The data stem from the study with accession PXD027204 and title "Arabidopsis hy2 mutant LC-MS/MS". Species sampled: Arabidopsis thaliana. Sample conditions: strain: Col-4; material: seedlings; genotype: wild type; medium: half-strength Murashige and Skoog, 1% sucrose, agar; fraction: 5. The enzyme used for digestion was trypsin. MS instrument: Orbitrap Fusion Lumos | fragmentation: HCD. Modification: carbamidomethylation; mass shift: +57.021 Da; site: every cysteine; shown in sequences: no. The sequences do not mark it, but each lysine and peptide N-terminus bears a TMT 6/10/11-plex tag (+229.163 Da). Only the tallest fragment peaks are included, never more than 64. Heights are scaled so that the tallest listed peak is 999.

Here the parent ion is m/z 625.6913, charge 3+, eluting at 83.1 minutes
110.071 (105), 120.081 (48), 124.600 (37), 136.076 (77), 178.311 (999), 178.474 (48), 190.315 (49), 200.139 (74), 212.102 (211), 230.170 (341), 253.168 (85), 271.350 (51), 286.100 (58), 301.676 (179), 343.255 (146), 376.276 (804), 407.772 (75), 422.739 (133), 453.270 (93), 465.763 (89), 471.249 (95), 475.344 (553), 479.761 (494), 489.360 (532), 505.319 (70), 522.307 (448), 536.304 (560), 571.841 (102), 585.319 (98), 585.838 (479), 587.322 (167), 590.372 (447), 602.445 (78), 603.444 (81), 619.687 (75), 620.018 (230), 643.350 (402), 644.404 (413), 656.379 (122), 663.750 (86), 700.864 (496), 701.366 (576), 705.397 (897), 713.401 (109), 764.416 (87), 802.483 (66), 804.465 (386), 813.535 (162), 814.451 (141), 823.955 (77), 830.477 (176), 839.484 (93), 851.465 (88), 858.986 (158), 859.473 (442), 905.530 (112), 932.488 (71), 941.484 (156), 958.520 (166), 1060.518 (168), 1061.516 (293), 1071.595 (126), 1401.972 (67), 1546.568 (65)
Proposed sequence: TRDLENLVDDVK
Posterior probability: 99%
Elemental formula: C75[13C]8H141N19[15N]2O27
Precursor mass error: +0.3 ppm
Cleavages seen: 8 of 11
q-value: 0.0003
Order not fixed by the main ion series: T1-D3, L4-E5
Interpreted peaks: 230.170 is cleaved tag, 301.676 is b3^2, 376.276 is y1, 422.739 is b5^2, 471.249 is b6-NH3^2, 475.344 is y2, 479.761 is b6^2, 536.304 is b7^2, 585.319 is b3-NH3, 585.838 is b8^2, 590.372 is y3, 619.687 is parent-H2O^3, 620.018 is parent-NH3^3, 643.350 is b9^2, 700.864 is b10^2, 701.366 is b10^2 13C, 705.397 is y4, 764.416 is y11-NH3^2, 804.465 is y5, 941.484 is b6-NH3, 958.520 is b6, 1071.595 is b7
Probably mixed in: LPTDGTMDPNILK [z=3] - 489.360 is y2, 602.445 is y3, 656.379 is b4, 713.401 is b5, 813.535 is y5, 814.451 is b6, 1060.518 is b8